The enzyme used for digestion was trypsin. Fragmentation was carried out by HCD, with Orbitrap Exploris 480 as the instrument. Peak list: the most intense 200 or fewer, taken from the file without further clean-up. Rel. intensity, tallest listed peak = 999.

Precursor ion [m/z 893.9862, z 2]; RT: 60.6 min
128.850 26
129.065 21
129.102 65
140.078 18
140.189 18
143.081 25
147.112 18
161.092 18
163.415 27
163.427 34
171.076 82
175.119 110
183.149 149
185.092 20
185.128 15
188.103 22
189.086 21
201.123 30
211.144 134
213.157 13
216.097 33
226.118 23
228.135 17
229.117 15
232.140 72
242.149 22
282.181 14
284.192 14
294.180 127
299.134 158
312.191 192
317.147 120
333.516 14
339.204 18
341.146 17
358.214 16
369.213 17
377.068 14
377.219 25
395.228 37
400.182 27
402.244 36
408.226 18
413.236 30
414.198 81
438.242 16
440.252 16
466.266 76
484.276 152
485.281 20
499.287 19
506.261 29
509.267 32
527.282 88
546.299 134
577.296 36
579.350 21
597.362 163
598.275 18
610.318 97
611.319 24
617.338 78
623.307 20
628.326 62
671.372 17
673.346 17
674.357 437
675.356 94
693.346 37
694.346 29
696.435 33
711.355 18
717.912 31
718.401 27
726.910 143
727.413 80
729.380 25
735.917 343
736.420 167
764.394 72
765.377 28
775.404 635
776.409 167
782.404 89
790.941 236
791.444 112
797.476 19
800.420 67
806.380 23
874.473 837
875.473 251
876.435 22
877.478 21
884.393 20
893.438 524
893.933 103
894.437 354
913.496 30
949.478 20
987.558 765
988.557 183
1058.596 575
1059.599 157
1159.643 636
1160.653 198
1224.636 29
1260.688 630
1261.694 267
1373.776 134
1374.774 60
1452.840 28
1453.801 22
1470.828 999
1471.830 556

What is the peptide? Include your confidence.
TSQPLTTAIVTGAGSGIGR
Estimated confidence: 99%

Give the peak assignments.
internal GA (129.07) | a2+ (161.09) | b2-H2O+ (171.08) | y1+ (175.12) | internal PL-CO (183.15) | internal AI (185.13) | internal SQ-CO (188.10) | b2+ (189.09) | internal VT (201.12) | internal PL (211.14) | internal SQ (216.10) | internal QP (226.12) | internal GIG (228.14) | y2+ (232.14) | internal PLT-H2O (294.18) | b3-H2O+ (299.13) | internal PLT (312.19) | b3+ (317.15) | internal QPL (339.20) | y4+ (402.24) | internal PLTT (413.24) | b4+ (414.20) | internal QPLT (440.25) | internal PLTTA (484.28) | internal PLTTA 13C (485.28) | a5+ (499.29) | b5-H2O+ (509.27) | b5+ (527.28) | y6+ (546.30) | internal PLTTAI (597.36) | b6-H2O+ (610.32) | b6-H2O+ 13C (611.32) | y7+ (617.34) | b6+ (628.33) | y8+ (674.36) | y8+ 13C (675.36) | y16-H2O++ (726.91) | y16-H2O++ 13C (727.41) | b7+ (729.38) | y16++ (735.92) | y16++ 13C (736.42) | y9+ (775.40) | y9+ 13C (776.41) | b8-H2O+ (782.40) | y17-H2O++ (790.94) | y17-H2O++ 13C (791.44) | b8+ (800.42) | y10+ (874.47) | y10+ 13C (875.47) | b9+ (913.50) | y11+ (987.56) | y11+ 13C (988.56) | y12+ (1058.60) | y12+ 13C (1059.60) | y13+ (1159.64) | y13+ 13C (1160.65) | b13-NH3+ (1224.64) | y14+ (1260.69) | y14+ 13C (1261.69) | y15+ (1373.78) | y15+ 13C (1374.77) | y16-NH3+ (1453.80) | y16+ (1470.83) | y16+ 13C (1471.83)

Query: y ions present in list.
y1, y2, y4, y6, y7, y8, y9, y10, y11, y12, y13, y14, y15 and y16.

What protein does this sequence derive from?
Short-chain dehydrogenase/reductase SDR (Pden_3541, A1B7W7), residues 2 to 20.

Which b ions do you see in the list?
b2, b3, b4, b5, b6, b7, b8 and b9.